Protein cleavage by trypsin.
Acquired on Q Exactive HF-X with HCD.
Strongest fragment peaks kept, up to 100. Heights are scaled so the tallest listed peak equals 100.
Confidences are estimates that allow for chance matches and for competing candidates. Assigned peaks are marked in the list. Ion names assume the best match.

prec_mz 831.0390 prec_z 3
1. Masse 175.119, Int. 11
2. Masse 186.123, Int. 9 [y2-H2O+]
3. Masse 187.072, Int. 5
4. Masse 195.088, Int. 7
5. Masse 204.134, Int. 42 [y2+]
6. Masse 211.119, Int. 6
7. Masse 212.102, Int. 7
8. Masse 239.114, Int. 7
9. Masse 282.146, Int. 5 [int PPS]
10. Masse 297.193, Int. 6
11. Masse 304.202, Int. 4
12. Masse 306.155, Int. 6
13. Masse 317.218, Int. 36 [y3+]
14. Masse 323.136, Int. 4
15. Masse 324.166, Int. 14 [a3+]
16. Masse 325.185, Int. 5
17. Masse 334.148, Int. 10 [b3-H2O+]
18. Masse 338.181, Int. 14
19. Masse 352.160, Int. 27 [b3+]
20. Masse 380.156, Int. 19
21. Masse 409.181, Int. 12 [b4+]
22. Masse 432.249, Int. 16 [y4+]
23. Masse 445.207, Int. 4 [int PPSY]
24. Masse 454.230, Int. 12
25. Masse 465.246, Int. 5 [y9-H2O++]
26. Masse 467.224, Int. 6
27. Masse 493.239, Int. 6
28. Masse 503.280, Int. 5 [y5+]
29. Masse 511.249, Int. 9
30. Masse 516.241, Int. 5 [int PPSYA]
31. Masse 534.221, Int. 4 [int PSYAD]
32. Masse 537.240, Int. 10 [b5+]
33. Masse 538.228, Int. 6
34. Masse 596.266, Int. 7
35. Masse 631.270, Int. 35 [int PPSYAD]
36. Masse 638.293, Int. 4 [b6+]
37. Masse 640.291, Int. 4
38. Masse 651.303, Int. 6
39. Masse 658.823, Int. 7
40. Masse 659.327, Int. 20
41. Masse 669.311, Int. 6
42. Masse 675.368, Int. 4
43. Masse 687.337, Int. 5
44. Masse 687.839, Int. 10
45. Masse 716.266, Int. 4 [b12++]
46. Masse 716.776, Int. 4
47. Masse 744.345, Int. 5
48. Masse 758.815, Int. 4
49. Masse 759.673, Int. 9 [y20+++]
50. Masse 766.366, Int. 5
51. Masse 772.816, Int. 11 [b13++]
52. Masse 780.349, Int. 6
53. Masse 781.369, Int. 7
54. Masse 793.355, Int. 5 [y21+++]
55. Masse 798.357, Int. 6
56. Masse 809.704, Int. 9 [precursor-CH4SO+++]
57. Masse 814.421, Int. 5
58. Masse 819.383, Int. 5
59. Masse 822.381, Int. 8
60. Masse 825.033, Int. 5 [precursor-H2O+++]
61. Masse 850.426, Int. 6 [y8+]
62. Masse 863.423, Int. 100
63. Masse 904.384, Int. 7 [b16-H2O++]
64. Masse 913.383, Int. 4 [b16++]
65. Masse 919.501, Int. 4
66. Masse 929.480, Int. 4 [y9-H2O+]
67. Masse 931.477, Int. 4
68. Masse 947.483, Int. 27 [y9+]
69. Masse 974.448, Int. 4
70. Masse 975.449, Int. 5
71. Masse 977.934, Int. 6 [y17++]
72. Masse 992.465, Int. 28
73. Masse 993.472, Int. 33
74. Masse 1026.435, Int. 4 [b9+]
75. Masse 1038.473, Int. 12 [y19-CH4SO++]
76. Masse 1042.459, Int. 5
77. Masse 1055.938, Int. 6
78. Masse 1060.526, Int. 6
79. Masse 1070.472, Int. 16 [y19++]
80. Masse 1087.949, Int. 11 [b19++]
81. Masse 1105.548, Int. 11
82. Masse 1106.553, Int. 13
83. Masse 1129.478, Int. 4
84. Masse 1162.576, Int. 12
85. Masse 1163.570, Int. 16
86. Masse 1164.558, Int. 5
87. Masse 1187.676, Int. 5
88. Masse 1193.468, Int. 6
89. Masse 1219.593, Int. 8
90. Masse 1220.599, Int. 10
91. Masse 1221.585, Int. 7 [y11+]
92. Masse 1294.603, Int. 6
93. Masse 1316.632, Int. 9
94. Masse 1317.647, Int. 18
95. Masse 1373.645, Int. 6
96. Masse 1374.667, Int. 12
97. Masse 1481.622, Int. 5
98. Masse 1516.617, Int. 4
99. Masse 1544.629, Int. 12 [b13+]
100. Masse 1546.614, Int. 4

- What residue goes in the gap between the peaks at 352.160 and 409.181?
  The gap is 57.021, which matches glycine (G), residue mass 57.021.

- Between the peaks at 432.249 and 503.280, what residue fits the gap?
  With a residue mass of 71.037, alanine (A) matches the gap of 71.031.

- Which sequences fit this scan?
  1. [Acetyl]-ATHGQTC[Carboxymethyl]ARPM[Oxidation]C[Carboxymethyl]IPPSYADLGK - 0.99